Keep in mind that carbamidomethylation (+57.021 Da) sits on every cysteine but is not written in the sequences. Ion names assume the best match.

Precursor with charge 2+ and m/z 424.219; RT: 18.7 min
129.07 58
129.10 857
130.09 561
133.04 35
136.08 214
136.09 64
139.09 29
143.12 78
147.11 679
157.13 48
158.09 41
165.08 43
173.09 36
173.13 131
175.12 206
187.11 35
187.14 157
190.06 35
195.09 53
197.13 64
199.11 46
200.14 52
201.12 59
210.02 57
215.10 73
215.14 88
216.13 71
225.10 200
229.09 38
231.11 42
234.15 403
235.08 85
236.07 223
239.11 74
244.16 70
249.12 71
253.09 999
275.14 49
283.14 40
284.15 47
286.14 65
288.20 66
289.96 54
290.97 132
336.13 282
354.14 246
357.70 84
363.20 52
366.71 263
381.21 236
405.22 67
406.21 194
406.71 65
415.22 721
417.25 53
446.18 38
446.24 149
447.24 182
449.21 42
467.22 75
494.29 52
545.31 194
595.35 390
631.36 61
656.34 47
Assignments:
m/z 147.11: y1
m/z 234.15: y2
m/z 381.21: y3
m/z 494.29: y4
m/z 595.35: y5
m/z 366.71: y6(2+)
m/z 253.09: b2
m/z 354.14: b3
m/z 467.22: b4
m/z 129.10: y1-H2O
m/z 130.09: y1-NH3
m/z 216.13: y2-H2O
m/z 363.20: y3-H2O
m/z 357.70: y6-H2O(2+)
m/z 235.08: b2-H2O
m/z 336.13: b3-H2O
m/z 449.21: b4-H2O
m/z 225.10: a2
m/z 415.22: p-H2O(2+)
m/z 187.14: int TI-CO
m/z 197.13: int TI-H2O
m/z 215.14: int TI
m/z 239.11: int HT
Suggested sequence: DHTIFSK (confident, 99%)
Modified residues: none
Chemical formula: C38H58N10O12
Monoisotopic mass: 846.4236 Da
Share of listed intensity explained: 67%
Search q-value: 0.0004
From protein: Large ribosomal subunit protein bL27m (mrpl27, Q54XK0)
Precursor neutral mass: 846.423 Da
Residues the ladder does not order: none

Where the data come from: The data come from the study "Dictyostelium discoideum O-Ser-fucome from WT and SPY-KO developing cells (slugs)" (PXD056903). Source species: Dictyostelium discoideum. Anti-FOS antibody bead immunoprecipitation from CHAPS lysate, elution with methylfucoside in urea, reduction, alkylation, LysC/trypsin digestion, C18 cleanup; nanoLC 75 min gradient, Q Exactive Plus, stepped HCD, top 20. Experimental condition: strain: AX3; genotype: wild type; treatment: immunoprecipitation with anti-O-Ser-fucose antibody; extract: anti-FOS immunoprecipitate. For digestion, trypsin was used. Fragmentation: HCD; instrument: Q Exactive Plus.